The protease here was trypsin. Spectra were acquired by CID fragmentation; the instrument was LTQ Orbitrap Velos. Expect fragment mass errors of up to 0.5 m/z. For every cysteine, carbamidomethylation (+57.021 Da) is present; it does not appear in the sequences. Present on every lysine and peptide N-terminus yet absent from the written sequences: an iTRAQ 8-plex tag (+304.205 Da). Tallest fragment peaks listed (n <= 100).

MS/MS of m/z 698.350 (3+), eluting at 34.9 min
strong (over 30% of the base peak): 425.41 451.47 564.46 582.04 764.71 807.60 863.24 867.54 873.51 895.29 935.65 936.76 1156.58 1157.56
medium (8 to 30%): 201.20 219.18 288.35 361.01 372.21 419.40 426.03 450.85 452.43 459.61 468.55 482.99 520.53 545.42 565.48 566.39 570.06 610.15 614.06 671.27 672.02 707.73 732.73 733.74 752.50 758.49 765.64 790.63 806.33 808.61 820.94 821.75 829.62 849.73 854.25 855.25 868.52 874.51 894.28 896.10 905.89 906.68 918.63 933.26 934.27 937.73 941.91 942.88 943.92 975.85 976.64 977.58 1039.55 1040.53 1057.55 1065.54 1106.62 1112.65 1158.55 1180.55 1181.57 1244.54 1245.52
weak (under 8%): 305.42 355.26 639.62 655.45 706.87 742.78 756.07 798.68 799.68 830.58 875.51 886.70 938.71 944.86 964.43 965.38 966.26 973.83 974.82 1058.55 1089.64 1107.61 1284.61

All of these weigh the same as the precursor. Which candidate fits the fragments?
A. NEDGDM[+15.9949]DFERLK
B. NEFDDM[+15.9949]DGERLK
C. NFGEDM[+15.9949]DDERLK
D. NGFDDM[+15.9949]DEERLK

The answer is C.

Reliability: 99%
Ion assignments: y3++ or y6+++ (361.01) | b1 (419.40) | y4++ (425.41) | y1 (451.47) | y1 13C (452.43) | y5++ (482.99) | y2 (564.46) | y7++ or b8-H2O++ (614.06) | b4 (752.50) | y10++ (764.71) | y4 (849.73) | b5 (867.54) | b5 13C (868.52) | b8 (1244.54) | b8 13C (1245.52)